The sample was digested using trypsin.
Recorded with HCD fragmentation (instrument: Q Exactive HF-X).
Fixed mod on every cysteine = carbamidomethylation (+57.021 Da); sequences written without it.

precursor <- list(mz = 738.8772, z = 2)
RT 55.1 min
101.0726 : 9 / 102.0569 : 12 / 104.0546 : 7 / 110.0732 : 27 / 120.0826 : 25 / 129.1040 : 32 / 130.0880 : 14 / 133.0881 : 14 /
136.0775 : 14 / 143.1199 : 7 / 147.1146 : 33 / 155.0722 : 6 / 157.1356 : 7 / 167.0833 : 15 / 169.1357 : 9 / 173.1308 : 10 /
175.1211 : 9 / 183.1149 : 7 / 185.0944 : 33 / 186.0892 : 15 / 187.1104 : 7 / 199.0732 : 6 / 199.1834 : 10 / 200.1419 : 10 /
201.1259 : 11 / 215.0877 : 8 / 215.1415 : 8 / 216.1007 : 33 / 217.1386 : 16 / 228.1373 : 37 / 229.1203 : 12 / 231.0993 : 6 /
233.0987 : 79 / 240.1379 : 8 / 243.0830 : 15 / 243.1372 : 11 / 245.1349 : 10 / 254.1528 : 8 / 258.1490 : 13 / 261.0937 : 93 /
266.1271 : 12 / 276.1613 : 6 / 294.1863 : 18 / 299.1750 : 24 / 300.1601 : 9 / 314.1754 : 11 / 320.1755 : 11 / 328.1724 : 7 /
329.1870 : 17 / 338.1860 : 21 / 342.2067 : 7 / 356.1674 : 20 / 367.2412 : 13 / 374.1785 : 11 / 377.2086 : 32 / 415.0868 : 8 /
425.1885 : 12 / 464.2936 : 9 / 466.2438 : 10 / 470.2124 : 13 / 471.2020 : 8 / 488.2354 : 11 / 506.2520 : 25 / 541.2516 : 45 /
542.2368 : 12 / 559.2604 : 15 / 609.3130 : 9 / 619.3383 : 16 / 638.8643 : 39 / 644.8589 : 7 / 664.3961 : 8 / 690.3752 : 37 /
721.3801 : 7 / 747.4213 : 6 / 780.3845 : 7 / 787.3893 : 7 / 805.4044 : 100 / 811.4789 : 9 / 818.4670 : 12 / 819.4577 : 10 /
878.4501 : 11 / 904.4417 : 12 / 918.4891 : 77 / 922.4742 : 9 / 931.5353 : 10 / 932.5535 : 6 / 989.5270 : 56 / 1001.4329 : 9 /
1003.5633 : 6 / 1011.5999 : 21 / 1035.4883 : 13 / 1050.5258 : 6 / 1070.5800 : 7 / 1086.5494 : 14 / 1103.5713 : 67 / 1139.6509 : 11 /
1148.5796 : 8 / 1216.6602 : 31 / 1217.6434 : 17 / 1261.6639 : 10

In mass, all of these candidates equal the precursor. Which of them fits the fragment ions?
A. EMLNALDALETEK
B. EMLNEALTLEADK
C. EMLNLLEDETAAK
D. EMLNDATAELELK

Answer: A

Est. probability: 0.99
Fragment annotation: 102.06 a1 | 104.05 immonium M | 129.10 y1-H2O | 130.09 y1-NH3 | 147.11 y1 | 186.09 internal NA | 200.14 internal LN-CO | 201.13 internal LD-CO | 215.14 internal LE-CO | 217.14 internal ML-CO | 228.14 internal LN | 229.12 internal LD | 231.10 internal ET | 233.10 a2 | 243.08 b2-H2O | 243.14 internal LE | 245.13 internal ML | 258.15 y2-H2O | 261.09 b2 | 276.16 y2 | 299.18 internal LNA | 300.16 internal ALD | 314.18 internal ALE | 356.17 b3-H2O | 374.18 b3 | 377.21 y3 | 470.21 b4-H2O | 506.25 y4 | 541.25 b5-H2O | 542.24 b5-NH3 | 559.26 b5 | 619.34 y5 | 690.38 y6 | 787.39 y7-H2O | 805.40 y7 | 918.49 y8 | 989.53 y9 | 1086.55 y10-NH3 | 1103.57 y10 | 1216.66 y11